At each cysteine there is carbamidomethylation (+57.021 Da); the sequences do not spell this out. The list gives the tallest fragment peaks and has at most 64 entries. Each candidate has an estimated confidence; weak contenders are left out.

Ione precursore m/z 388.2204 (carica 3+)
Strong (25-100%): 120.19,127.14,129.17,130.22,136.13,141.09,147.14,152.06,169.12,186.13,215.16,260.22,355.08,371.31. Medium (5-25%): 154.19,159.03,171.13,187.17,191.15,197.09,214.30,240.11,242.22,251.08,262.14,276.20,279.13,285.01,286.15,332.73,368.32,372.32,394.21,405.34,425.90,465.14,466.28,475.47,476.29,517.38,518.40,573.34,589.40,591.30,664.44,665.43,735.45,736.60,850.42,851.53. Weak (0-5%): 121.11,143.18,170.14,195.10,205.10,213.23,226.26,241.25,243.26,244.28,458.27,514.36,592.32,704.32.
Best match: NVVDAFKELK 0.99
Modified residues: none
Formula: C53H87N13O16
Theoretical neutral mass: 1161.6394 Da
Precursor mass error: -0.0 ppm
Intensity explained: 45%
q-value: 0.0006
Residues the ladder does not order: N1-V2
Marked peaks:
- 120.19: immonium F
- 129.17: y1-H2O
- 147.14: y1
- 186.13: a2
- 195.10: y3++
- 197.09: b2-NH3
- 242.22: y2-H2O
- 260.22: y2
- 332.73: y5++
- 368.32: y6++
- 371.31: y3-H2O
- 425.90: y7++
- 466.28: y8-H2O++
- 475.47: y8++
- 517.38: y4
- 518.40: y4 13C
- 664.44: y5
- 665.43: y5 13C
- 735.45: y6
- 736.60: y6 13C
- 850.42: y7
- 851.53: y7 13C

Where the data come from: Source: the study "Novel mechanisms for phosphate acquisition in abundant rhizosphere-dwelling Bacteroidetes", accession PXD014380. Source species: Flavobacterium sp. 316. Conditions of this sample: strain: DSM2064 (UW101); treatment: phosphate deplete; dose: 50 µM KH2PO4; medium: Minimal A medium with glucose. enzyme=trypsin. Acquisition was done on Orbitrap Fusion ETD. Fragment masses are of low resolution, good to about 0.5 m/z.